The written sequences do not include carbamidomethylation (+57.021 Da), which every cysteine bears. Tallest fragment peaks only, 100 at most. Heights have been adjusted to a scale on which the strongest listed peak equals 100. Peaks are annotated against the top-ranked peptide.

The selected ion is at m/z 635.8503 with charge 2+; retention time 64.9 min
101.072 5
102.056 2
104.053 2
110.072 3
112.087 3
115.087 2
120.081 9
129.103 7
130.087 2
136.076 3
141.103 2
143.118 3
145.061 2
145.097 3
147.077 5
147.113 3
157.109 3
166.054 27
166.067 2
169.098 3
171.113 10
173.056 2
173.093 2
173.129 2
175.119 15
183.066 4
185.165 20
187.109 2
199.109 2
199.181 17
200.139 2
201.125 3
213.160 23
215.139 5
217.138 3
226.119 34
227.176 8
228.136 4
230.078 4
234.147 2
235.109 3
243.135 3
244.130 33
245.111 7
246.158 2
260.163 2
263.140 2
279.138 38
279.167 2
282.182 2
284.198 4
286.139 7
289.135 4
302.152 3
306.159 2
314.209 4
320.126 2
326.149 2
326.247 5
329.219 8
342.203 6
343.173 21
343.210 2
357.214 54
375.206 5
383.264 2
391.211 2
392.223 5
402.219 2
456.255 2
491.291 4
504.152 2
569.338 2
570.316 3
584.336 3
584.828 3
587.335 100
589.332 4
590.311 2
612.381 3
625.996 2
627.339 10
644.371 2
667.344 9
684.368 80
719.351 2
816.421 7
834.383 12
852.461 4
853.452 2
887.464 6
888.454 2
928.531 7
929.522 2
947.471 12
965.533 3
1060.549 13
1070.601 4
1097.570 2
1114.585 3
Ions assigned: 104.05 immonium M, 112.09 immonium R-17, 157.11 y1-18, 175.12 y1, 282.18 internal PAL, 289.14 y2-17, 306.16 y2, 326.15 b3-17, 342.20 internal DIL, 343.17 b3, 391.21 b7^2+, 402.22 y3-17, 456.26 b4, 569.34 b5, 570.32 y5-17, 587.34 y5, 627.34 precursor-17^2+, 667.34 b6-17, 684.37 b6, 852.46 b8, 928.53 y8, 965.53 b9, 1097.57 y10-17, 1114.59 y10
Assignment: RADILDPALMR [almost certain, 99%]
Modifications: none
Molecular formula: C54H95N17O16S
Theoretical neutral mass: 1269.6863 Da
Share of listed intensity explained: 36%
Bonds covered: 9 of 10
From protein: AAA+ ATPase domain-containing protein (AXG93_862s1010, A0A176WJA4)
Residues: 319-329
Protein's organism: Marchantia polymorpha
Measured neutral mass: 1269.686 Da
Order not fixed by the main ion series: A2-D3

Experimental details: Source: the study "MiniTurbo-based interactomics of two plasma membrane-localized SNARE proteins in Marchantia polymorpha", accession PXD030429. In terms of species, the sample is from Marchantia polymorpha. The proteins had been digested by trypsin. Acquisition: HCD on Q Exactive.